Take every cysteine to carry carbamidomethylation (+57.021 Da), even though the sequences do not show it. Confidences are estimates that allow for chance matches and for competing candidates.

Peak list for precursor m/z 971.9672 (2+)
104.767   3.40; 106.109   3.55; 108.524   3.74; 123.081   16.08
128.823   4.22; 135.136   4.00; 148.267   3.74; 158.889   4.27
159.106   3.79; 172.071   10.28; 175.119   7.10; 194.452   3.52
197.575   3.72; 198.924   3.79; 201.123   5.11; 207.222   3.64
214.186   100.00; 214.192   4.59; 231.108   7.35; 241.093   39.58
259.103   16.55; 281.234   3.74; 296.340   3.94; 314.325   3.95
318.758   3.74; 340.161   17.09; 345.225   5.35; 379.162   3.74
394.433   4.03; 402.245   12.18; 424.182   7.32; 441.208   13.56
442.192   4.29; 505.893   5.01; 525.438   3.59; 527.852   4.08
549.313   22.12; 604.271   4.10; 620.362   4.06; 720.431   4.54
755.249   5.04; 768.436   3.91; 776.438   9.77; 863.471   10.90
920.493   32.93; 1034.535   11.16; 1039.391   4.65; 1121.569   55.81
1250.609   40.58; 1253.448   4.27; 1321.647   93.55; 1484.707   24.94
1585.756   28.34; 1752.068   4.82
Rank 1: NGSVTYAESNGSGGLFGGLR
Chance of being right: 99%
Mods: none
Formula: C82H127N25O30
Calculated mass: 1941.9181 Da
Precursor error: +0.9 ppm
Share of listed intensity explained: 66%
Bonds covered: 15 of 19
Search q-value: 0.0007
Protein match: Phycobiliprotein ApcE (apcE, Q55544)
Observed mass: 1941.920 Da
Residues the ladder does not order: N1-G2, G13-L15, G18-L19
Labelled peaks:
104.767   3.40 [?]; 106.109   3.55 [?]; 108.524   3.74 [?]; 123.081   16.08 [?]
128.823   4.22 [?]; 135.136   4.00 [?]; 148.267   3.74 [?]; 158.889   4.27 [?]
159.106   3.79 [?]; 172.071   10.28 [b2]; 175.119   7.10 [y1]; 194.452   3.52 [?]
197.575   3.72 [?]; 198.924   3.79 [?]; 201.123   5.11 [internal VT]; 207.222   3.64 [?]
214.186   100.00 [?]; 214.192   4.59 [?]; 231.108   7.35 [a3]; 241.093   39.58 [b3-18]
259.103   16.55 [b3]; 281.234   3.74 [?]; 296.340   3.94 [?]; 314.325   3.95 [?]
318.758   3.74 [?]; 340.161   17.09 [b4-18]; 345.225   5.35 [y3]; 379.162   3.74 [?]
394.433   4.03 [?]; 402.245   12.18 [y4]; 424.182   7.32 [?]; 441.208   13.56 [b5-18]
442.192   4.29 [b5-17]; 505.893   5.01 [?]; 525.438   3.59 [?]; 527.852   4.08 [?]
549.313   22.12 [y5]; 604.271   4.10 [b6-18]; 620.362   4.06 [?]; 720.431   4.54 [?]
755.249   5.04 [?]; 768.436   3.91 [?]; 776.438   9.77 [y8]; 863.471   10.90 [y9]
920.493   32.93 [y10]; 1034.535   11.16 [y11]; 1039.391   4.65 [?]; 1121.569   55.81 [y12]
1250.609   40.58 [y13]; 1253.448   4.27 [?]; 1321.647   93.55 [y14]; 1484.707   24.94 [y15]
1585.756   28.34 [y16]; 1752.068   4.82 [?]

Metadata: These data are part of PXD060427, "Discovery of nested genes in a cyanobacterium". Sample: Synechocystis sp. PCC 6803. Experimental condition: strain: PCC 6803 wild type; material: cells; genotype: wild type carrying rhamnose-inducible FLAG-tagged protein plasmid; medium: CD medium, high-density cultivation; time: 24 h after rhamnose induction; extract: anti-FLAG co-immunoprecipitation eluate. Digestion: trypsin. Instrument of acquisition: Q Exactive HF. The software merged each recognised isotope cluster into one peak at charge 1.